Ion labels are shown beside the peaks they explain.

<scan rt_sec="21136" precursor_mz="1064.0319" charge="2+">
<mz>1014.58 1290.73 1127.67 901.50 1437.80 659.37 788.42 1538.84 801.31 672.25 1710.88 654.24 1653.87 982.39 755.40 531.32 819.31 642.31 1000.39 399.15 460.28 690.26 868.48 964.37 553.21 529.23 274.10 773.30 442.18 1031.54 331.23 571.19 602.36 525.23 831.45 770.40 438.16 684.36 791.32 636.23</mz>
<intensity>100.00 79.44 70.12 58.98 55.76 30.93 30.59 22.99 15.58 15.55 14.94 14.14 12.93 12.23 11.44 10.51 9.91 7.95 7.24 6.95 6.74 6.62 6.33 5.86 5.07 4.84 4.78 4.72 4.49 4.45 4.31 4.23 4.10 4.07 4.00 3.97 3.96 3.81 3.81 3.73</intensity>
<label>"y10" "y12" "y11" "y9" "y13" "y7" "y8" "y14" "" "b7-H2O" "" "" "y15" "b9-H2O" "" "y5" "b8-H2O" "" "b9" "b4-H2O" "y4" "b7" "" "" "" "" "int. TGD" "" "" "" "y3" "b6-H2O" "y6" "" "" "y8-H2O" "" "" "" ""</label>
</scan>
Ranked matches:
  EGETGDTFYILLEGAAEAIK | confident, 99%
Modifications: none | Formula: C95H147N21O34 | Calculated mass: 2126.0419 Da | Error: +3.4 ppm | Bond coverage: 13 of 19 | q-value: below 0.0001 | Species: Toxoplasma gondii

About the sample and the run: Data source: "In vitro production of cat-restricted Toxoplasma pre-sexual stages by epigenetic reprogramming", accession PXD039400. The study's record names Homo sapiens and Toxoplasma gondii RH. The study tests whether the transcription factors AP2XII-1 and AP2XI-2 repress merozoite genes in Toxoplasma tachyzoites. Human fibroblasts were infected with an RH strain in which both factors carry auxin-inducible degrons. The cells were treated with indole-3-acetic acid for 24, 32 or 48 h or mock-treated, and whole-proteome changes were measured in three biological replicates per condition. The protease used was trypsin. The mass spectrometer was Q Exactive HF.